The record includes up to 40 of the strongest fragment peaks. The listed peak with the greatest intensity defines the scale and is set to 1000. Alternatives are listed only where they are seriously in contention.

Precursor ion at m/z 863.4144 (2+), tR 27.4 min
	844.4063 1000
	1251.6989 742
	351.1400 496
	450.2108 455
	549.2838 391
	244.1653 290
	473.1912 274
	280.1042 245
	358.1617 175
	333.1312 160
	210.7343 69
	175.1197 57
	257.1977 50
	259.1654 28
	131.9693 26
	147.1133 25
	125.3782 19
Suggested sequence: (+27.99)-NHAVVMPDADVDSTVK, very weak, 35%
Measured neutral mass: 1724.814 Da
Peak labels:
	844.4063 1000 ?
	1251.6989 742 ?
	351.1400 496 b3
	450.2108 455 b4
	549.2838 391 b5
	244.1653 290 ?
	473.1912 274 ?
	280.1042 245 b2
	358.1617 175 ?
	333.1312 160 b3-H2O
	210.7343 69 ?
	175.1197 57 ?
	257.1977 50 ?
	259.1654 28 ?
	131.9693 26 ?
	147.1133 25 y1
	125.3782 19 ?

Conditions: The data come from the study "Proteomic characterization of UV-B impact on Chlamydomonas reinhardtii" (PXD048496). This one is from Chlamydomonas reinhardtii. Sample details: material: cells, membrane-enriched pellet; treatment: UV-B; time: 16 h; medium: High Salt Medium. Enzymatic digestion was performed using trypsin. Instrument for these spectra: Q Exactive HF.